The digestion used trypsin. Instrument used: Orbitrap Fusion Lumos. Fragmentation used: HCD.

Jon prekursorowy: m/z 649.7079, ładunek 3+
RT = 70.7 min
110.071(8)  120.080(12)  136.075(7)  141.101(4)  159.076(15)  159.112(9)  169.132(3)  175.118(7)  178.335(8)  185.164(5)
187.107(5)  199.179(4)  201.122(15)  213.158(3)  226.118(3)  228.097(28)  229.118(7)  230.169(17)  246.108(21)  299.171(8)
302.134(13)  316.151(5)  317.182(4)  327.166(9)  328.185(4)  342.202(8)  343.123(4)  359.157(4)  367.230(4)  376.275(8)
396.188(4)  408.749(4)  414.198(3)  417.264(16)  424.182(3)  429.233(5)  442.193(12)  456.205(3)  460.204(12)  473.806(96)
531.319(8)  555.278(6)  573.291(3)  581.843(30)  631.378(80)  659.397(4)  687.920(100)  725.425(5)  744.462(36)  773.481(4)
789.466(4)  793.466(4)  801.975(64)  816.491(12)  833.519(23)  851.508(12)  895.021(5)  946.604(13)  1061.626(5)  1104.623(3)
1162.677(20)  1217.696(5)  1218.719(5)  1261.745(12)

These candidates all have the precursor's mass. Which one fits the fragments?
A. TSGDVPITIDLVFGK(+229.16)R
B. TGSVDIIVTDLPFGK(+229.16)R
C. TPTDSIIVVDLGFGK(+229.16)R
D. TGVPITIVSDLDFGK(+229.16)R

Answer: B

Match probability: 0.99
Annotated peaks: 120.08 = immonium F, 159.08 = b_2, 159.11 = internal-SV-CO, 175.12 = y_1, 185.16 = internal-IV-CO, 187.11 = internal-SV, 201.12 = internal-VT, 213.16 = internal-IV, 228.10 = b_3-H2O, 229.12 = internal-DI, 230.17 = tag ion, 246.11 = b_3, 302.13 = internal-SVD, 316.15 = internal-VTD, 327.17 = b_4-H2O, 328.19 = internal-VDI, 342.20 = internal-DII, 359.16 = internal-GSVD, 408.75 = y_5-NH3++, 417.26 = y_5++, 429.23 = internal-IVTD, 442.19 = b_5-H2O, 460.20 = b_5, 473.81 = y_6++, 531.32 = y_7++, 555.28 = b_6-H2O, 573.29 = b_6, 581.84 = y_8++, 631.38 = y_9++, 687.92 = y_10++, 744.46 = y_11++, 793.47 = y_12-NH3++, 801.98 = y_12++, 816.49 = y_5-NH3, 833.52 = y_5, 851.51 = y_13++, 895.02 = y_14++, 946.60 = y_6, 1061.63 = y_7, 1162.68 = y_8, 1261.75 = y_9